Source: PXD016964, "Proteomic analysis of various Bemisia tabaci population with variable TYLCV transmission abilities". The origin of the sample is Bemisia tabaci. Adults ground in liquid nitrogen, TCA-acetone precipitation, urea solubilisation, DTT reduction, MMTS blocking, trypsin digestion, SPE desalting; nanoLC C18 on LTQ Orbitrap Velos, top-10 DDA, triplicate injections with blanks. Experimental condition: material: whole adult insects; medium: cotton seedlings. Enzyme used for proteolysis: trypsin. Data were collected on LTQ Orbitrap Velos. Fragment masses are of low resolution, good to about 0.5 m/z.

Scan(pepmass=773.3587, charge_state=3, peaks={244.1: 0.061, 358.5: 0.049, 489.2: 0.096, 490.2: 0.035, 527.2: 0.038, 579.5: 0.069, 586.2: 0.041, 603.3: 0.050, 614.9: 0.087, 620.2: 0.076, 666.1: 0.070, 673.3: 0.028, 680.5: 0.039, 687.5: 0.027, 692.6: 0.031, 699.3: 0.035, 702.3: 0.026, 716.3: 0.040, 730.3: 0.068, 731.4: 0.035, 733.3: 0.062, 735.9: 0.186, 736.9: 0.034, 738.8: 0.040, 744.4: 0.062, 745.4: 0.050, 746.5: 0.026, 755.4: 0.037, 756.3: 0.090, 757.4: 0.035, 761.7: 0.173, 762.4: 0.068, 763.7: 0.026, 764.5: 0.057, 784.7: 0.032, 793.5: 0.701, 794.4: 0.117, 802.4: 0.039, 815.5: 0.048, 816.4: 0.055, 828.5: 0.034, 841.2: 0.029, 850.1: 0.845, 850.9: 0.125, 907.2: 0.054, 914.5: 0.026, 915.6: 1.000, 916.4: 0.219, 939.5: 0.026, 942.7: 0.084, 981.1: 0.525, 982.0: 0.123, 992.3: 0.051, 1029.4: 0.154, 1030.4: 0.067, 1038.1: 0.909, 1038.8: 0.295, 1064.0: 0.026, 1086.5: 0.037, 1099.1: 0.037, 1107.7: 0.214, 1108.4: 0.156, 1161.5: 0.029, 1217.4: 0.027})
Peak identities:
- y6, 687.5
- y7, 802.4
- y8, 939.5
- y9, 1086.5
- y10++, 579.5
- y11++, 614.9
- y13++, 735.9
- y14++, 793.5
- y15++, 850.1
- y16++, 915.6
- y17++, 981.1
- y18++, 1038.1
- b2, 244.1
- b4, 489.2
- b5, 620.2
- b6, 733.3
- b10, 1161.5
- b14++, 816.4
- b5-NH3, 603.3
- b6-NH3, 716.3
- y18-H2O++ or y18-NH3++, 1029.4
- b4 isotope, 490.2
Rank 1: NENMMIDNQAAFHDAQSLLR
Est. probability: 99%
PTMs: none | Molecular formula: C96H152N30O33S2 | Calculated monoisotopic mass: 2317.0579 Da | Mass error: -1.6 ppm | Backbone bonds with an ion: 12 of 19 | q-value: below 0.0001 | Observed mass: 2317.054 Da | Order not fixed by the main ion series: N1-E2, N8-Q9, A15-R20